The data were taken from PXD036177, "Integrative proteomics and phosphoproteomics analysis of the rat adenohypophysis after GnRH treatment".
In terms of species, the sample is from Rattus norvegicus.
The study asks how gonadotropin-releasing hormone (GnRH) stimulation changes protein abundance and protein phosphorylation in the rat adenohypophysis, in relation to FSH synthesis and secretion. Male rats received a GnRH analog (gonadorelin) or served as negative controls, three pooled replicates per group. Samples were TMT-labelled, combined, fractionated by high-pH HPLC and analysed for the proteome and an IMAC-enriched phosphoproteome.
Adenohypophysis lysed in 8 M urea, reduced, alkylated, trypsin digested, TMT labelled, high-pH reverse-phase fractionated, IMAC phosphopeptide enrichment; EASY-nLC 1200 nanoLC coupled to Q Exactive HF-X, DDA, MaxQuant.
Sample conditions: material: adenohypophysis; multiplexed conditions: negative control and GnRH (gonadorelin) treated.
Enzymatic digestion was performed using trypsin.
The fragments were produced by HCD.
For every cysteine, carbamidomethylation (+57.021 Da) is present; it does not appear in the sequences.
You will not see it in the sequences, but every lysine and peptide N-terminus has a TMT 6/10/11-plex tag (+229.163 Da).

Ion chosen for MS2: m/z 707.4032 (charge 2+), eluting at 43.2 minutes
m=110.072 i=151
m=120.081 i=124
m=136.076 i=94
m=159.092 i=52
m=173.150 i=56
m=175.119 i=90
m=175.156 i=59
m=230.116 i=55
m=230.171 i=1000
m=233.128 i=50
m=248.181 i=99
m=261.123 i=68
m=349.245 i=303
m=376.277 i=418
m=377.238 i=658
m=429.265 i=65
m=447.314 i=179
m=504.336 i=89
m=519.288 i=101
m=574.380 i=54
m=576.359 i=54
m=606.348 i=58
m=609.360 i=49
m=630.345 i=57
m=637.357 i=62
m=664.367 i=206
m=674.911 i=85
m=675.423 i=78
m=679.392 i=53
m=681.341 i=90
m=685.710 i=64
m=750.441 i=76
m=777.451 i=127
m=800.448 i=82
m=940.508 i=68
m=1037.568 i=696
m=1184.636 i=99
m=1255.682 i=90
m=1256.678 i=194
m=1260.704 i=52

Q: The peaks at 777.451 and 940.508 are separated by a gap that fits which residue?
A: The gap is 163.057, which matches tyrosine (Y), residue mass 163.063.

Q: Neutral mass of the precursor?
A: From (m/z − 1.00728) × 2 we get 1412.792 Da.

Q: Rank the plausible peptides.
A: FPYLCQK - confident, 99%

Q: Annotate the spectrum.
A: 120.08 [immonium F], 136.08 [immonium Y], 230.17 [whole tag], 233.13 [PY-28 internal], 261.12 [PY internal], 349.25 [a1], 376.28 [y1], 377.24 [b1], 504.34 [y2], 519.29 [y6(2+)], 609.36 [a3], 637.36 [b3], 664.37 [y3], 750.44 [b4], 777.45 [y4], 940.51 [y5], 1037.57 [y6]

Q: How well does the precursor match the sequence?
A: Taking 707.4019 as the calculated m/z, the error equals +1.9 ppm.

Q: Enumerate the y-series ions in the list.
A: y1, y2, y3, y4, y5 and y6.